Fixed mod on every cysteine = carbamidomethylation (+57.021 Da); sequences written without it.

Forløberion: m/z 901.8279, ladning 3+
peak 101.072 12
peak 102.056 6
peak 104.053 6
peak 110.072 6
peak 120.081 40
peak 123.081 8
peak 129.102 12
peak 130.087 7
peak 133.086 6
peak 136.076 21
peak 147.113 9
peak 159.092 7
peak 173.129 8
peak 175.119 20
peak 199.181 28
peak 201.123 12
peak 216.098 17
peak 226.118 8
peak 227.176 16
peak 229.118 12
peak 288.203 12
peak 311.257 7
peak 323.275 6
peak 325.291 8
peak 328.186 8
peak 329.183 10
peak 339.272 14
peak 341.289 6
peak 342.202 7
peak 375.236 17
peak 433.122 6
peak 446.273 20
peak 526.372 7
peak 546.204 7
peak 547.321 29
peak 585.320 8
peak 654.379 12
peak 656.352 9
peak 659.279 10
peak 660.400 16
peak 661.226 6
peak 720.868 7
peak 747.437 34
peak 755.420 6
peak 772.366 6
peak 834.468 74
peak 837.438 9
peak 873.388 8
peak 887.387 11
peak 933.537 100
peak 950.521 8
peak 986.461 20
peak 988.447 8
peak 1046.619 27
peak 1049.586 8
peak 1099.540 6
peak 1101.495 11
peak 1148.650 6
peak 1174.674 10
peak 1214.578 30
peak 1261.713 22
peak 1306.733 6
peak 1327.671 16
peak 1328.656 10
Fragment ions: 175.119 is y1 +R; 288.203 is y2 +L; 375.236 is y3 +S; 446.273 is y4 +A; 547.321 is y5 +T; 660.400 is y6 +I; 747.437 is y7 +S; 834.468 is y8 +S; 933.537 is y9 +V; 1046.619 is y10 +I; 1174.674 is y11 +Q; 102.056 is a1; 173.129 is internal SI-CO; 199.181 is internal LI-CO; 201.123 is internal SI; 216.098 is internal TN; 227.176 is internal LI; 229.118 is internal LN(+0.98); 329.183 is internal TNL; 101.072 is imm Q; 136.076 is imm Y
Candidates:
1. ERPTYTNLN(+0.98)RLIGQIVSSITASLR - doubtful, 30%
2. ERPTYTN(+0.98)LNRLIGQIVSSITASLR - doubtful, 30%
3. ERPTYTNLNRLIGQIVSSITASLR with an M+1 precursor - doubtful, 15%
4. ERPTYTNLNRLIGQ(+0.98)IVSSITASLR - doubtful, 10%
Measured neutral mass: 2702.462 Da

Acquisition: This sample is of Homo sapiens origin. Sample details: material: cell line; strain: SNU119. Ion dissociation was performed by HCD.